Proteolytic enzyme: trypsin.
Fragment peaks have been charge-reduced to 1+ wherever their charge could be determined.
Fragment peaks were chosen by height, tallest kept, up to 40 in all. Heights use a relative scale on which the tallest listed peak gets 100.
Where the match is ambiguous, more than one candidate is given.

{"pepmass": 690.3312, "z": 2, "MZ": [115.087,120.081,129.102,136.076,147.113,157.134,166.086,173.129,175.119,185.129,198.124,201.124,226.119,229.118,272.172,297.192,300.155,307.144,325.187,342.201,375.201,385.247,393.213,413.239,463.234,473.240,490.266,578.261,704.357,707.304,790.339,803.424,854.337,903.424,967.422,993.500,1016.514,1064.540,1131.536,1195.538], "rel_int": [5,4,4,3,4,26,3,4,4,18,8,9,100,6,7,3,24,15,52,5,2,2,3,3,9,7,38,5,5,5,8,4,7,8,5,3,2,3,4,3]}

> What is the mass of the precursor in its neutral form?
Applying (m/z − 1.00728) × 2 yields 1378.648 Da.

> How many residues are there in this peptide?
12 residues.

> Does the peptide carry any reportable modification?
Yes. Mods: oxidation on M6 and carbamidomethylation on C11.

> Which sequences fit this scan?
#1 ALDLLM[Oxidation]EDGVC[Carbamidomethyl]K, probability 99%

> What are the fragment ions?
129.102 y1-H2O, 147.113 y1, 157.134 a2, 185.129 b2, 300.155 b3, 307.144 y2, 342.201 int. LDL, 385.247 a4, 413.239 b4, 463.234 y4, 578.261 y5, 707.304 y6, 790.339 y7-CH4SO, 854.337 y7, 903.424 y8-CH4SO, 967.422 y8, 1016.514 y9-CH4SO, 1131.536 y10-CH4SO, 1195.538 y10

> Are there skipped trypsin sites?
The peptide contains none.

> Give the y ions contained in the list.
y1, y2, y4, y5, y6, y7, y8 and y10.